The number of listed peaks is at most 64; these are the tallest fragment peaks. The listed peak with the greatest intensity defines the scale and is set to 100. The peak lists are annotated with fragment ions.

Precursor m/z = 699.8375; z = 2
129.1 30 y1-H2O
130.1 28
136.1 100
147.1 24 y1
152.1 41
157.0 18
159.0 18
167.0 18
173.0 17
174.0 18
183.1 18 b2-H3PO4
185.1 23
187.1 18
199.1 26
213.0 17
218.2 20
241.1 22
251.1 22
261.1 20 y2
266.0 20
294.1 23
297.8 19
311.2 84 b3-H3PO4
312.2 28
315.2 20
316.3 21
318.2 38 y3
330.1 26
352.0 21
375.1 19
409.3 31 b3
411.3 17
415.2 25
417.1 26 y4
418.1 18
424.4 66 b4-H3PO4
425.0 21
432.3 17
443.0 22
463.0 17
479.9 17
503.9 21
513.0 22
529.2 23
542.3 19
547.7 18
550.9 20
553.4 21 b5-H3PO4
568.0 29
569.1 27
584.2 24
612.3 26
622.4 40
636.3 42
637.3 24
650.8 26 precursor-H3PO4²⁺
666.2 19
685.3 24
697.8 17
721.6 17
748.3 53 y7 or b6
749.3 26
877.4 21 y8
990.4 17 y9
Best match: S[Phospho]LQLEPSFVGNK
Estimated probability: 0.99
Runners-up: none
Mass error: +0.9 ppm
Intensity explained: 28%
Bond coverage: 6 of 11
Organism: Mus musculus
Precursor neutral mass: 1397.660 Da

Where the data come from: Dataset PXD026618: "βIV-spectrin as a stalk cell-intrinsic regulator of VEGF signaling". Species of origin: Mus musculus. The sample: material: endothelial cells; extract: phosphopeptide enrichment, TiO2. For these measurements the instrument was Orbitrap Fusion Lumos. Fragment tolerance: 0.5 m/z.